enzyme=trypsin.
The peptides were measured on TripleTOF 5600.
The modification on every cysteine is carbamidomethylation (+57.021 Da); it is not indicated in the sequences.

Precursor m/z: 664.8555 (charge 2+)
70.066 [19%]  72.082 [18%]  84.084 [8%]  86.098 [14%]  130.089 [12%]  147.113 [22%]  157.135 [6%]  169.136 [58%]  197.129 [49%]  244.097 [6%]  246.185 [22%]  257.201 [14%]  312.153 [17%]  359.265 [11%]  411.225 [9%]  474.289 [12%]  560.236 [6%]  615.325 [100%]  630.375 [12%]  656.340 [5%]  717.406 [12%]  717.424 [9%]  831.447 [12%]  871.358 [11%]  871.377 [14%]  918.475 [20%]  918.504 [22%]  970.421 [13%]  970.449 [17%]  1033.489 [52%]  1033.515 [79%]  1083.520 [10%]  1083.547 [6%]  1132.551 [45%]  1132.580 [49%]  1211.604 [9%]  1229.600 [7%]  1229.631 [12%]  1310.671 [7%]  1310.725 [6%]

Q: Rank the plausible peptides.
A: VPVDSNSGVDIVK
Match confidence: 99%

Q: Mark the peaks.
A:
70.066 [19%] [Imm-P]  72.082 [18%] [Imm-V]  84.084 [8%] [none]  86.098 [14%] [Imm-L/I]  130.089 [12%] [none]  147.113 [22%] [y1+]  157.135 [6%] [none]  169.136 [58%] [a2+]  197.129 [49%] [b2+]  244.097 [6%] [none]  246.185 [22%] [y2+]  257.201 [14%] [none]  312.153 [17%] [int. PVD]  359.265 [11%] [y3+]  411.225 [9%] [b4+]  474.289 [12%] [y4+]  560.236 [6%] [none]  615.325 [100%] [y12++]  630.375 [12%] [y6+]  656.340 [5%] [p-NH3++]  717.406 [12%] [y7+]  717.424 [9%] [none]  831.447 [12%] [y8+]  871.358 [11%] [none]  871.377 [14%] [none]  918.475 [20%] [y9+]  918.504 [22%] [none]  970.421 [13%] [none]  970.449 [17%] [b10+]  1033.489 [52%] [none]  1033.515 [79%] [y10+]  1083.520 [10%] [b11+]  1083.547 [6%] [none]  1132.551 [45%] [none]  1132.580 [49%] [y11+]  1211.604 [9%] [y12-H2O+]  1229.600 [7%] [none]  1229.631 [12%] [y12+]  1310.671 [7%] [none]  1310.725 [6%] [none]